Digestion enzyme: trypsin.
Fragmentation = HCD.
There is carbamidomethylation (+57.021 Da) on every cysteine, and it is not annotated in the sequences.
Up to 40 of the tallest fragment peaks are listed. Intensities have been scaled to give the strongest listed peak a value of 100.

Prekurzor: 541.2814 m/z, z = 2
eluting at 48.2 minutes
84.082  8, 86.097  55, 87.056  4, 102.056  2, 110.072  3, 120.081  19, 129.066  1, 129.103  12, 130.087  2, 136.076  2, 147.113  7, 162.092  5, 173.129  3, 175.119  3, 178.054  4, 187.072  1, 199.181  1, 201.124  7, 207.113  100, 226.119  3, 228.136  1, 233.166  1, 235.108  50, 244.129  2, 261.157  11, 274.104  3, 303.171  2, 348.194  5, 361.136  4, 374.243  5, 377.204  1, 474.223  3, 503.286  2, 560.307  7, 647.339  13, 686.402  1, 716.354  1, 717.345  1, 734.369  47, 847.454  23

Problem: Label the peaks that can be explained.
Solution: {"immonium K-NH3": 84.082, "immonium L/I": 86.097, "immonium N": 87.056, "immonium E": 102.056, "immonium F": 120.081, "y1-H2O": 129.103, "y1-NH3": 130.087, "y1": 147.113, "int. IS-CO": 173.129, "int. GE": 187.072, "int. IS": 201.124, "a2": 207.113, "int. LN": 228.136, "b2": 235.108, "y2-NH3": 244.129, "y2": 261.157, "int. SGE": 274.104, "b3": 348.194, "int. SSGE": 361.136, "y3": 374.243, "y4": 503.286, "y5": 560.307, "y6": 647.339, "y7-H2O": 716.354, "y7-NH3": 717.345, "y7": 734.369, "y8": 847.454}

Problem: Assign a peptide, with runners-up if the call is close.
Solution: SFISSGELNK (0.99)

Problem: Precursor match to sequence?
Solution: Expected m/z 541.2798; deviation +2.9 ppm.

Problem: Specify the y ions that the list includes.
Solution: y1, y2, y3, y4, y5, y6, y7 and y8.

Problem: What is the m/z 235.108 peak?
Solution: The identity of the m/z 235.108 peak is b2: the first 2 residues (SF), charge 1+.

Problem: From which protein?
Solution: Myoneurin (MYNN, Q9NPC7), residues 479 to 488.